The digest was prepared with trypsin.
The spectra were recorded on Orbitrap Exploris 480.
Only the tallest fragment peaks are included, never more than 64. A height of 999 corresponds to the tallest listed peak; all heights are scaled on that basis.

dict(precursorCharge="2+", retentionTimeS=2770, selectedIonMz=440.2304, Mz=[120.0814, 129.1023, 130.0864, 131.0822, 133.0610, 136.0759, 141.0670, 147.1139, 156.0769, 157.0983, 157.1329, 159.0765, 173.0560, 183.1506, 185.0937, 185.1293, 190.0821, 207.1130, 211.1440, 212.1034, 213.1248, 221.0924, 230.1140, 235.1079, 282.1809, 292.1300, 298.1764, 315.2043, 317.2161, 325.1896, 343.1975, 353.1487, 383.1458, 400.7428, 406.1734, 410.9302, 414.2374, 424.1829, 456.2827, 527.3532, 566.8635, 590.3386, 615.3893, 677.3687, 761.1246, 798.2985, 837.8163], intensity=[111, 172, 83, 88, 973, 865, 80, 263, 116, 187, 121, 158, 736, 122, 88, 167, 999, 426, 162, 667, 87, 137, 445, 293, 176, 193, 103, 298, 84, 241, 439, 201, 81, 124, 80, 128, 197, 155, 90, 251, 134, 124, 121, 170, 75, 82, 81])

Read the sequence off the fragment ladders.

The precursor at m/z 440.2304 with charge 2+ has a neutral mass of 878.446 Da.

Start at 19.018 (water plus a proton) and follow the y series from the C-terminus:
y1 133.0610: +114.0432 = N
y2 190.0821: +57.0211 = G
y3 353.1487: +163.0666 = Y
y4 424.1829: +71.0342 = A
MH+ exceeds the last y ion by 455.27, corresponding to a gap that this step does not resolve

b series | from N-terminus | start H+ (1.007):
b2 159.0765: +158.0692 = a gap, perhaps A + S, or G + T
b3 230.1140: +71.0375 = A
b4 343.1975: +113.0835 = L/I
b5 456.2827: +113.0852 = L/I

That gives (158.0692 Da)ALLAYGN; these steps do not settle the rest. L is written for L/I.

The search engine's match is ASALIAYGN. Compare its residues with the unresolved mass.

The gap of 158.0692 is AS, calculated 158.069.
The whole peptide comes to 878.450 Da, against 878.446 measured.

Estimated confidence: confident
Annotated peaks:
mz,ion
131.0822,a2
133.0610,y1
136.0759,immonium Y
141.0670,b2-H2O
157.1329,internal AL-CO
159.0765,b2
173.0560,y2-NH3
185.1293,internal AL
190.0821,y2
207.1130,internal AY-CO
212.1034,b3-H2O
221.0924,internal YG
230.1140,b3
235.1079,internal AY
292.1300,internal AYG
315.2043,a4
325.1896,b4-H2O
343.1975,b4
353.1487,y3
406.1734,y4-H2O
424.1829,y4
456.2827,b5